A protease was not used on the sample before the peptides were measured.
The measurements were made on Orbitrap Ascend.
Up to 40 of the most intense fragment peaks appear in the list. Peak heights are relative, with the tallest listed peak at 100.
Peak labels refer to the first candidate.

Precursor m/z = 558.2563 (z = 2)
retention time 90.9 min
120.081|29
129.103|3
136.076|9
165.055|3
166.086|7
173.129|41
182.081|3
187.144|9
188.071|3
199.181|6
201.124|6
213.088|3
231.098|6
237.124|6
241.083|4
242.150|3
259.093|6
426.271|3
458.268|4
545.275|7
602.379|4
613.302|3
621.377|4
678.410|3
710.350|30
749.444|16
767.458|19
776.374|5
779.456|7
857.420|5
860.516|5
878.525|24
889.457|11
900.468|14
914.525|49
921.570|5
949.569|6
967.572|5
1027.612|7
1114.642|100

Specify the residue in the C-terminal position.
Phenylalanine, written F.

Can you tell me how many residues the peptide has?
A total of 9 residues.

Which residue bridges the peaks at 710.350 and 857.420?
The two peaks differ by 147.070; this matches phenylalanine (F), residue mass 147.068.

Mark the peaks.
166.086 is y1, 613.302 is y5, 710.350 is y6, 857.420 is y7, 259.093 is b2, 241.083 is b2-H2O, 231.098 is a2, 120.081 is immonium F

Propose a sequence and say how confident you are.
EEFPDKGFF, 99%